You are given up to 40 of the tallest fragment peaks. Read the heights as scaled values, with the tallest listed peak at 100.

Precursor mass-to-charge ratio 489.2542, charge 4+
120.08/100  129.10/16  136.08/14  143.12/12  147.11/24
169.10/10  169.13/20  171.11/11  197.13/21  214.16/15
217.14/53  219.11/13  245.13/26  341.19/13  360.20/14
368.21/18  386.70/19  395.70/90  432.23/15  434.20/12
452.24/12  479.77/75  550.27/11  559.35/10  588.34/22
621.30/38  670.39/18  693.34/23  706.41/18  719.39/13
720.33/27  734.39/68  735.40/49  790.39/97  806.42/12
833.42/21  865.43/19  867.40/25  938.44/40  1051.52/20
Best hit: IPDHLDAAFALPASGHHGK
Reliability: probable, 90%
Formula: C88H132N26O25; Monoisotopic mass: 1952.9857 Da; Precursor mass error: +1.0 ppm; Bond coverage: 6 of 18; Observed mass: 1952.988 Da; Residues the ladder does not order: I1-A8, F9-A10, A13-H16, H17-G18
Fragment ions: 120.08 [imm. F] | 129.10 [y1-H2O] | 147.11 [y1] | 341.19 [y3] | 386.70 [y8-H2O²⁺] | 395.70 [y8²⁺] | 452.24 [y9²⁺] | 693.34 [y7] | 790.39 [y8] | 833.42 [b8] | 1051.52 [b10]
Likely interfering peptide: IMIAM[Oxidation]LDR (2+), giving 245.13 [b2] | 550.27 [y4] | 621.30 [y5] | 734.39 [y6] | 865.43 [y7]

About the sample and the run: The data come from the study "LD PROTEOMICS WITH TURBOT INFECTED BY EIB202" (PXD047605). Species: Scophthalmus maximus. Recorded for this sample: material: liver lipid droplets; time: 48 hours post-injection; treatment: PBS injection (control). The proteins had been digested by trypsin. Precursors were fragmented using HCD; instrument: Q Exactive HF.